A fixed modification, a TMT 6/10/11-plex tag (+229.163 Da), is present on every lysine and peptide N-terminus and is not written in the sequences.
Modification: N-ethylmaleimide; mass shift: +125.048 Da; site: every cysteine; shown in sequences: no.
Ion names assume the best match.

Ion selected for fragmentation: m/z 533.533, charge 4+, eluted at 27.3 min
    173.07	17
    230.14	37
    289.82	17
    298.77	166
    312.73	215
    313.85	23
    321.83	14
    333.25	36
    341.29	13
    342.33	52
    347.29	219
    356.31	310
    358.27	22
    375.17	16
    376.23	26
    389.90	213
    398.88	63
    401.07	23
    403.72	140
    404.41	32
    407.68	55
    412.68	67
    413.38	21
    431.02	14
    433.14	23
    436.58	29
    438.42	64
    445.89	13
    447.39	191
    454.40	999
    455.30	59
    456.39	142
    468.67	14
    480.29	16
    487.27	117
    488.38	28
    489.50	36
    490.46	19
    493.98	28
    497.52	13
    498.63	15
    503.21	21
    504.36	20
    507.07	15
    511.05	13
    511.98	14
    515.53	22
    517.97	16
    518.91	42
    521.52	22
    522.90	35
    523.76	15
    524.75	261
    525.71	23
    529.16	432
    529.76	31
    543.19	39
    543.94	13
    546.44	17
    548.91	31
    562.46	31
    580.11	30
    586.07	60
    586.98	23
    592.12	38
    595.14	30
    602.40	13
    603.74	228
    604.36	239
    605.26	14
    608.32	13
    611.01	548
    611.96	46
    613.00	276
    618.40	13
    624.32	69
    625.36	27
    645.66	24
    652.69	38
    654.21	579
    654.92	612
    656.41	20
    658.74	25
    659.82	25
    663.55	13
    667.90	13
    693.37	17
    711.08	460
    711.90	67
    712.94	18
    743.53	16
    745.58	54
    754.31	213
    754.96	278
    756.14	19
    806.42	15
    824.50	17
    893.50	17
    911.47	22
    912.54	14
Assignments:
y1: 376.23
y4 2+: 454.40
y6 2+: 562.46
y7 2+: 611.01
y8 2+: 654.21
y9 2+: 711.08
y10 2+: 754.31
b2: 487.27
b3: 624.32
b3 2+: 312.73
b4 2+: 356.31
b6: 911.47
b6 2+: 456.39
b9 2+: 613.00
b4-H2O 2+: 347.29
b6-H2O 2+: 447.39
b9-H2O 2+: 603.74
precursor-H2O 4+: 529.16
b2 isotope: 488.38
b3 isotope: 625.36
b6 isotope: 912.54
Likeliest peptide: QEHSISPTDFCRK, probability 0.99
Modified residues: only the fixed ones | Chemical formula: C87[13C]8H149N23[15N]2O28S | Matched intensity: 57% | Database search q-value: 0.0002 | Protein's organism: Mus musculus | Measured neutral mass: 2130.103 Da | Order not fixed by the main ion series: Q1-E2, T8-D9, F10-R12

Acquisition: The specimen is from Mus musculus. Proteolysis: trypsin. The peptide ions were fragmented by CID; the mass spectrometer was LTQ Orbitrap Velos. Fragment masses are of low resolution, good to about 0.5 m/z.